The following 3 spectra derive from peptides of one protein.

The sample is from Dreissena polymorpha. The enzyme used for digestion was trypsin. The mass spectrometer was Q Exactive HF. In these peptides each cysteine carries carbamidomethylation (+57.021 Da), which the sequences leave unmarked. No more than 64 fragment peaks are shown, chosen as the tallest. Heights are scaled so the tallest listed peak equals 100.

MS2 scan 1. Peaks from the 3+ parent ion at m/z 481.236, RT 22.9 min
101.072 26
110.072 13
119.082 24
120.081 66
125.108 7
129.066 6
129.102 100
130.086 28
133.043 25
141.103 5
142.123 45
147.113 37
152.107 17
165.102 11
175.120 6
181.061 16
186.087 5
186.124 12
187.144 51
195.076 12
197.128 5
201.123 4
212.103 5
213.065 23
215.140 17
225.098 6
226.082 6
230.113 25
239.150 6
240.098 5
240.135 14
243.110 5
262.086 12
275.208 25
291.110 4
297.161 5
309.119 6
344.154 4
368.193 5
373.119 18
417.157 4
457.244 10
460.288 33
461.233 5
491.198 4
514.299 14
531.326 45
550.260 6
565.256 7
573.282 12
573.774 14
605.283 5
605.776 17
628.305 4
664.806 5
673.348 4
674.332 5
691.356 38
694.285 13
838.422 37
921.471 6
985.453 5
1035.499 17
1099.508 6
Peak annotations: {"Imm-Q": 101.072, "Imm-F": 120.081, "AG internal": 129.066, "y1-H2O": 129.102, "y1-NH3": 130.086, "Imm-C(cam)": 133.043, "y1": 147.113, "GQ internal": 186.087, "a2": 187.144, "b2-H2O": 197.128, "TQ-H2O internal": 212.103, "b2": 215.140, "TQ internal": 230.113, "QN internal": 243.110, "NM(+15.99) internal": 262.086, "y2": 275.208, "TQN internal": 344.154, "CAGQ internal": 417.157, "b4": 457.244, "y4": 460.288, "y5-NH3": 514.299, "y5": 531.326, "y9++": 550.260, "y10-NH3++": 605.776, "y11++": 664.806, "y6-NH3": 674.332, "y6": 691.356, "y7": 838.422, "y8": 985.453, "y9-CH4SO": 1035.499, "y9": 1099.508}
Ranking: {"LTQNM(+15.99)FCAGQKK": 0.99}

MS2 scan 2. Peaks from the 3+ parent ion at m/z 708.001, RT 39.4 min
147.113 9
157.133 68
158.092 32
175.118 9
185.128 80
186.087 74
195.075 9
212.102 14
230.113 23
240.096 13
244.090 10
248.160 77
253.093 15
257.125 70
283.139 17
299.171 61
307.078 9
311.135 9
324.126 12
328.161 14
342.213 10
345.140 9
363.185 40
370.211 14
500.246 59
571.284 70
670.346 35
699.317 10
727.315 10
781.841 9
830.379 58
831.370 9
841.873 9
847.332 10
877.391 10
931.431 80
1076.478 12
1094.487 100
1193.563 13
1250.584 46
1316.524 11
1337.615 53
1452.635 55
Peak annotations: {"y1": 147.113, "a2": 157.133, "AN-CO internal": 158.092, "b2": 185.128, "AN internal": 186.087, "TQ-H2O internal": 212.102, "TQ internal": 230.113, "QD internal": 244.090, "y2": 248.160, "HD internal": 253.093, "ANA internal": 257.125, "b3": 299.171, "ANAA internal": 328.161, "a4": 342.213, "TQD internal": 345.140, "y3": 363.185, "b4": 370.211, "y4": 500.246, "y5": 571.284, "b7": 670.346, "y14-H2O++": 781.841, "y7": 830.379, "y8": 931.431, "y9-H2O": 1076.478, "y9": 1094.487, "y10": 1193.563, "y11": 1250.584, "y12": 1337.615, "b14": 1452.635}
Ranking: {"IANAATQDSGVYTCVAHDTK": 0.99}

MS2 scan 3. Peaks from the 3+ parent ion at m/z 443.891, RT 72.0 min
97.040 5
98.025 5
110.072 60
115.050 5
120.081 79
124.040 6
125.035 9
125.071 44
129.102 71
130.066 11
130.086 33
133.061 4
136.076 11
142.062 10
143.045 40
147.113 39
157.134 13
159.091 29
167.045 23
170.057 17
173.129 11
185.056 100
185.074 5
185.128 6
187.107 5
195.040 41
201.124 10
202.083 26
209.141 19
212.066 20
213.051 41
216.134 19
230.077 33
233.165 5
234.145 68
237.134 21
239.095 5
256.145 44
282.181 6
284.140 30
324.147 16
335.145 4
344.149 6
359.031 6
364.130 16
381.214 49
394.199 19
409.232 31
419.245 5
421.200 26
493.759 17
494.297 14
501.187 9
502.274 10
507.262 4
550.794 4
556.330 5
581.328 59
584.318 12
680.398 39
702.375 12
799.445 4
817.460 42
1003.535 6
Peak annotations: {"Imm-H": 110.072, "Imm-F": 120.081, "y1-H2O": 129.102, "y1-NH3": 130.086, "y1": 147.113, "Imm-W": 159.091, "SL-CO internal": 173.129, "VS internal": 187.107, "SL internal": 201.124, "a2": 202.083, "HV-CO internal": 209.141, "b2-H2O": 212.066, "b2-NH3": 213.051, "y2-H2O": 216.134, "b2": 230.077, "y2": 234.145, "HV internal": 237.134, "PW-CO internal": 256.145, "PW internal": 284.140, "WH internal": 324.147, "y3": 381.214, "y7++": 409.232, "PWH internal": 421.200, "y8-NH3++": 493.759, "y4": 494.297, "y8++": 502.274, "y9++": 550.794, "y5": 581.328, "y6": 680.398, "y7-H2O": 799.445, "y7": 817.460, "y8": 1003.535}
Ranking: {"DNPWHVSLFSK": 0.99}

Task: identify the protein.
Uncharacterized protein (DPMN_121836, A0A9D4GNJ1).

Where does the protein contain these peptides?
IANAATQDSGVYTCVAHDTK (123-142), DNPWHVSLFSK (191-201), LTQNMFCAGQKK (357-368).

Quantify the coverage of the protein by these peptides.
Residue count: 43 covered of 442 total (10%).